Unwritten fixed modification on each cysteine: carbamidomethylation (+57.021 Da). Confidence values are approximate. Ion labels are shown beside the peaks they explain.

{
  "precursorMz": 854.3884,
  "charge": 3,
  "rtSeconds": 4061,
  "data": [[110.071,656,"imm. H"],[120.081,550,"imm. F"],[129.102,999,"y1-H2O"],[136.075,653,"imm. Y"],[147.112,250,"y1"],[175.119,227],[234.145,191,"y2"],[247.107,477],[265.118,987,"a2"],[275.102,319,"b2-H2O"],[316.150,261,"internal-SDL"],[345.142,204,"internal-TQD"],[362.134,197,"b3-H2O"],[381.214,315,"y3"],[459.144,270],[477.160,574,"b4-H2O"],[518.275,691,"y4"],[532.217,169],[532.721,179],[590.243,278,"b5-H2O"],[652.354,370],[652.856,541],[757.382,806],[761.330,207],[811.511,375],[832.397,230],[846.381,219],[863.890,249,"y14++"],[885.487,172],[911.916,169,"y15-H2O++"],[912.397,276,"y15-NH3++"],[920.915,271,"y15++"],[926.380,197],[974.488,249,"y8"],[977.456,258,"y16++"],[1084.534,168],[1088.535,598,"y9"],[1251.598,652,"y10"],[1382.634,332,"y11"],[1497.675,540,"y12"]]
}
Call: EYSDLLNTQDMYNDDLIHFSK (99%)
Theoretical neutral mass: 2560.1428 Da | Precursor error: +0.2 ppm | Explained intensity: 70% | Cleavages seen: 12 of 20 | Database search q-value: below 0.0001 | Neutral mass: 2560.143 Da

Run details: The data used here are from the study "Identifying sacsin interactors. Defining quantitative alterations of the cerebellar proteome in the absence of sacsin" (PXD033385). The study's record names Homo sapiens and Mus musculus. Sample conditions: strain: C57BL/6; material: cerebellum; genotype: wild type; extract: whole tissue lysate (8 M urea); method: Orbitrap Exploris 480. Peptides were generated by digestion with trypsin. For these spectra the fragmentation method was HCD.